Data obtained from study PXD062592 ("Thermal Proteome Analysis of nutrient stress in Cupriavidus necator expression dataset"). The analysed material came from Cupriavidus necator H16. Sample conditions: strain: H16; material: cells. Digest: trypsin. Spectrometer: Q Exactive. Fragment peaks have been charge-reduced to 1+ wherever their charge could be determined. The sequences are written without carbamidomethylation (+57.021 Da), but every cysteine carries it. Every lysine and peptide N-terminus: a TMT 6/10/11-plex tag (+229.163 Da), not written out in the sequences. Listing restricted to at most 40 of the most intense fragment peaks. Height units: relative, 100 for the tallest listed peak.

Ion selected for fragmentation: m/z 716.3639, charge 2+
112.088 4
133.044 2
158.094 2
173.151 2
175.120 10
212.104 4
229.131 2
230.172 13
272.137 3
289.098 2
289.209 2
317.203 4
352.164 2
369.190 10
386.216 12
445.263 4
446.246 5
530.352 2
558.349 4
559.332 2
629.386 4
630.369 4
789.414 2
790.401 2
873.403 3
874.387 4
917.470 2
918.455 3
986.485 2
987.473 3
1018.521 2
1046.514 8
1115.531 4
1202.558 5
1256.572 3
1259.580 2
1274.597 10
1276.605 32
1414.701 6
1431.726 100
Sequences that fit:
- SQ(deam)IACQQPNR | tentative
- SQIACQQ(deam)PNR | speculative
- SQIACQ(deam)QPNR | speculative
Too few site-determining ions to place the modification firmly.
From protein: OmpA family protein (H16_A0788, Q0KDI6)
Measured neutral mass: 1430.713 Da
Fragment matches, assuming the first: 175.12: y1 | 386.22: y3 | 873.40: y7 | 986.49: y8 | 1115.53: y9 | 317.20: b1 | 446.25: b2 | 559.33: b3 | 630.37: b4 | 790.40: b5 | 918.46: b6 | 1046.51: b7 | 158.09: y1-NH3 | 272.14: y2-NH3 | 369.19: y3-NH3 | 289.21: a1 | 1018.52: a7 | 1431.73: parent | 112.09: immonium R-NH3 | 133.04: immonium C(cam) | 230.17: intact tag